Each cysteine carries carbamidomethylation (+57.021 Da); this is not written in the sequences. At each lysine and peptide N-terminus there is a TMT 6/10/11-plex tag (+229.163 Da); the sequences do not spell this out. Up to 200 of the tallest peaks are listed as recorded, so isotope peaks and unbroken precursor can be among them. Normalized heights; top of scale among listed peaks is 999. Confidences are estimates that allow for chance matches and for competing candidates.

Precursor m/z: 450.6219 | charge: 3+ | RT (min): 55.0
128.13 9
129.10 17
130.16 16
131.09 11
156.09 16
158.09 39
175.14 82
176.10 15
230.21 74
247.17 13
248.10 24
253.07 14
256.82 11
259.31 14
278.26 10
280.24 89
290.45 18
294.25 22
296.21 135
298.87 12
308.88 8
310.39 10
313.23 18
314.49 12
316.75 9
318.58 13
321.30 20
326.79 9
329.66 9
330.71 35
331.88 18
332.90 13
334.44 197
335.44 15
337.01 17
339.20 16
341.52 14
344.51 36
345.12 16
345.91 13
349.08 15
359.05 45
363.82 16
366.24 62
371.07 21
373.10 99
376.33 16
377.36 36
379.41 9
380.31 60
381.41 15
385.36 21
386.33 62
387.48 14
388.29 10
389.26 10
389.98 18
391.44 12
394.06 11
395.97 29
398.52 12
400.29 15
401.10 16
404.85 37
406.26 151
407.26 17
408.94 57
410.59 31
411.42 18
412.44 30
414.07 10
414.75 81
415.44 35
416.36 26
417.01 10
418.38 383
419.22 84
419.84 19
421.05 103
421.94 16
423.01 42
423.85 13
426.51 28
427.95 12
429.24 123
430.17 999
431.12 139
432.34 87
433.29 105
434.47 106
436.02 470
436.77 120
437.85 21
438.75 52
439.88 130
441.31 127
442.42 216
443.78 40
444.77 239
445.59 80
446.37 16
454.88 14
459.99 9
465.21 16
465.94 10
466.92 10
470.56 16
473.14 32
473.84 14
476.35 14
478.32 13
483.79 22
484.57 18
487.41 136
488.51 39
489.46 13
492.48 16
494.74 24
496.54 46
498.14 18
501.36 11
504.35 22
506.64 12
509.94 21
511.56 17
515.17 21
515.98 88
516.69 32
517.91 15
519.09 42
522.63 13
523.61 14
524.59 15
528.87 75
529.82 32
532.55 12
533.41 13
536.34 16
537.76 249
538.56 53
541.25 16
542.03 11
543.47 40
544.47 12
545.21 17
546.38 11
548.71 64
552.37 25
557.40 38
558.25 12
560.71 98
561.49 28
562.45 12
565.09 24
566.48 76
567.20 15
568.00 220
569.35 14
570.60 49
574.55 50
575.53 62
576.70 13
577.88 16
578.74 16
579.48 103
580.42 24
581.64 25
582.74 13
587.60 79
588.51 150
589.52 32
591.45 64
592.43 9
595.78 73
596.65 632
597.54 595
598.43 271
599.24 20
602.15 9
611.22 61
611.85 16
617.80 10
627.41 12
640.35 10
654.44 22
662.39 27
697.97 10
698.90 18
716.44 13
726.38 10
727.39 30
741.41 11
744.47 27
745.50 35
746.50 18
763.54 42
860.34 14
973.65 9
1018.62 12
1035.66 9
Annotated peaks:
175.14 → y1
377.36 → y3
591.45 → y5
296.21 → y5²⁺
662.39 → y6
763.54 → y7
487.41 → b5²⁺
537.76 → b6²⁺
588.51 → b7²⁺
579.48 → b7-H2O²⁺
444.77 → precursor-H2O³⁺
592.43 → y5 13C
Sequences that fit: {"KTATITTR": 0.99}
Chemical formula: C53[13C]8H110N14[15N]2O17
Intensity explained: 12%
Cleavages seen: 6 of 7
Source protein: E3 ubiquitin-protein ligase UBR4 (UBR4, Q5T4S7)
Measured neutral mass: 1348.844 Da

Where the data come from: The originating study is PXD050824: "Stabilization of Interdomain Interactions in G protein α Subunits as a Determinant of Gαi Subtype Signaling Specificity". The sample derives from Homo sapiens. On-bead tryptic digestion of proximity-labeled proteins, TMT 11-plex labeling, high-pH reversed-phase fractionation into eight fractions; nanoLC C18 50 cm, Orbitrap Fusion with multinotch SPS-MS3 quantitation. Digest: trypsin. Mass spectrometer Orbitrap Fusion, fragmentation CID. Fragment m/z values are accurate only to about 0.5.